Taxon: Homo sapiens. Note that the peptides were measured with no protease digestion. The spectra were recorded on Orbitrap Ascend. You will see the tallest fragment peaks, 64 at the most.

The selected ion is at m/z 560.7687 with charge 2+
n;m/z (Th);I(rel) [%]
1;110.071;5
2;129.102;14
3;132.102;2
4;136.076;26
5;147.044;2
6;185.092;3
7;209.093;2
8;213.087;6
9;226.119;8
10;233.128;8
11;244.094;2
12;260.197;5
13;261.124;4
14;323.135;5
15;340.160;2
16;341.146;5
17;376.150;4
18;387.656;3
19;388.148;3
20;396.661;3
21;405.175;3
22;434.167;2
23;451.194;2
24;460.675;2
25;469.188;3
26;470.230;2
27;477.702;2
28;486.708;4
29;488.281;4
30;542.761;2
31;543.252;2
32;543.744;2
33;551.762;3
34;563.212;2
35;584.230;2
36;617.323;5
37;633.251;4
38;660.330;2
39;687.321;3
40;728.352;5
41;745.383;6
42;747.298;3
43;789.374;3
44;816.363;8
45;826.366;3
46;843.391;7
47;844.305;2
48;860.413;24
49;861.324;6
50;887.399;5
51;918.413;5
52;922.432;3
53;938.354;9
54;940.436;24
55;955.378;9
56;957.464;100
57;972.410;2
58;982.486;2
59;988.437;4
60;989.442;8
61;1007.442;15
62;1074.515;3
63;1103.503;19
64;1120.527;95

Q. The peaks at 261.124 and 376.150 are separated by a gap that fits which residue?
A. The match is aspartate (D): gap 115.026, residue mass 115.027.

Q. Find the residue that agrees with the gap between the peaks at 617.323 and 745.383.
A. The two peaks differ by 128.060; this matches glutamine (Q), residue mass 128.059.

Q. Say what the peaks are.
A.
y1 +L: 132.102
y2 +K: 260.197
y4 +NN: 488.281
y5 +E: 617.323
y6 +Q: 745.383
y7 +D: 860.413
y8 +P: 957.464
b2 +YP: 261.124
b3 +D: 376.150
b5 +QE: 633.251
b6 +N: 747.298
b8 +NK: 989.442
y6-NH3: 728.352
y7-NH3: 843.391
y8-NH3: 940.436
y8-H2O++: 470.230
b7-NH3: 844.305
b8-NH3: 972.410
b8-NH3++: 486.708
a2: 233.128
parent-H2O++: 551.762
parent: 1120.527
int PD-CO: 185.092
int PD: 213.087
int DQ: 244.094
int PDQ: 341.146
int PDQEN: 584.230
immonium Y: 136.076

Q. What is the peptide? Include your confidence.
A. YPDQENNKL
Estimated confidence: confident

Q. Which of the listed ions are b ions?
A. b2, b3, b5, b6 and b8.